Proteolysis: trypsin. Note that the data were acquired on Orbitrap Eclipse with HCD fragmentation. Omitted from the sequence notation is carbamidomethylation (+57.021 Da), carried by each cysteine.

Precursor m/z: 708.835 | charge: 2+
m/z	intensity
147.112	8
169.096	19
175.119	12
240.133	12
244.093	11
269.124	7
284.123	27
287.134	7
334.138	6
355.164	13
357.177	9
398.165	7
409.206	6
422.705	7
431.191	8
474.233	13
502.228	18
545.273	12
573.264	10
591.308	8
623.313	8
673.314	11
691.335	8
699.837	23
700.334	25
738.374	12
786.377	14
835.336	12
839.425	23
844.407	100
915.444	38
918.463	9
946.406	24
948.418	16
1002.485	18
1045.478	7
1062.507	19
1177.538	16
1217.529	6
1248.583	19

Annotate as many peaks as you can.
169.096  b2
175.119  y1
240.133  b3
284.123  internal PAD
334.138  internal ADF
355.164  b4
422.705  y7^2
431.191  internal PADF
474.233  a5
502.228  b5
545.273  a6
573.264  b6
673.314  y12^2
699.837  precursor-H2O^2
700.334  precursor-H2O^2+i
844.407  y7
915.444  y8
1045.478  y9-NH3
1062.507  y9
1177.538  y10
1248.583  y11

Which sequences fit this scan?
APADFAPQCLNGR
Confidence: 99%

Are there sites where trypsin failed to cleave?
There are none.

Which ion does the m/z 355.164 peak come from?
The ion b4 gives the peak at m/z 355.164; it corresponds to the first 4 residues (APAD), charge 1+.

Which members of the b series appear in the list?
b2, b3, b4, b5 and b6.

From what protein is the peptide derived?
DNA-directed RNA polymerase I subunit RPA34 (A0A8C2N2E4), residues 48 to 60; the same sequence is also encoded elsewhere (other genes: 2).